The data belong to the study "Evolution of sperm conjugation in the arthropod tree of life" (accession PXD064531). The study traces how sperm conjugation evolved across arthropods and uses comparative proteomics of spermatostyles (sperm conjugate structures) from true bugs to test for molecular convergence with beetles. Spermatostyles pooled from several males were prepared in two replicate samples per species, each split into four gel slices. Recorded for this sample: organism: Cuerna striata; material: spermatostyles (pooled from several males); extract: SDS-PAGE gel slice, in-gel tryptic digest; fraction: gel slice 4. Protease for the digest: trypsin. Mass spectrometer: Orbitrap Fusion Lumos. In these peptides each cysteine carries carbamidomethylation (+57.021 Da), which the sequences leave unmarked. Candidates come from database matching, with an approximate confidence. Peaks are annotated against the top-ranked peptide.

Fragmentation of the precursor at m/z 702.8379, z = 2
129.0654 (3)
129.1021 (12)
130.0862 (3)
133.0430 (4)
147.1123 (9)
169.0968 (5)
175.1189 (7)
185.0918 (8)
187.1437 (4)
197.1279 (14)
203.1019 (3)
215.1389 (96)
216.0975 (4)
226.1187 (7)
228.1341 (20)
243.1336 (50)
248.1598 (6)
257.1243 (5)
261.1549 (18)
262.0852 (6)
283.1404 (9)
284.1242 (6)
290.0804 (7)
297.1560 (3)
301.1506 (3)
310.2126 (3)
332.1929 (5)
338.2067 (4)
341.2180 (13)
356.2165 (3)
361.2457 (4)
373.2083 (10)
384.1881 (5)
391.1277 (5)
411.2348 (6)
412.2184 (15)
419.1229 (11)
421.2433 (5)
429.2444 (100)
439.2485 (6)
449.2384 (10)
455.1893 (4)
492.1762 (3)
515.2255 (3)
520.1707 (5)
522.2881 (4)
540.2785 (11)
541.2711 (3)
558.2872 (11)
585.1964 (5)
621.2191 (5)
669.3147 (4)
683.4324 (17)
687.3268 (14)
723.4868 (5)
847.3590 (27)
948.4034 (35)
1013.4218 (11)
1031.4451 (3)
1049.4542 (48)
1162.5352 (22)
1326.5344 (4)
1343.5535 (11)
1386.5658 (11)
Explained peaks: y1 +K = 147.1123; y2 +N = 261.1549; y3 +A = 332.1929; y4 +P = 429.2444; y5 +E = 558.2872; y6 +E = 687.3268; y7 +C = 847.3590; y8 +T = 948.4034; y9 +T = 1049.4542; y10 +I = 1162.5352; b2 +EI = 243.1336; b3 +I = 356.2165; y1-18 = 129.1021; y1-17 = 130.0862; y4-18 = 411.2348; y4-17 = 412.2184; y5-18 = 540.2785; y6-18 = 669.3147; y9-18 = 1031.4451; b3-18 = 338.2067; a2 = 215.1389; int PA = 169.0968; int TT-18 = 185.0918; int TT = 203.1019; int TC = 262.0852; int PAN = 283.1404; int CE = 290.0804; int TCE = 391.1277; int CEE = 419.1229; int TTCE = 492.1762; int TCEE = 520.1707; imm(C(cam)) = 133.0430
Sequence: EIITTCEEPANK 99%
Formula: C58H97N15O23S | Monoisotopic mass: 1403.6602 Da | Error: +0.7 ppm | Explained intensity: 72% | Bonds covered: 10 of 11 | Precursor neutral mass: 1403.661 Da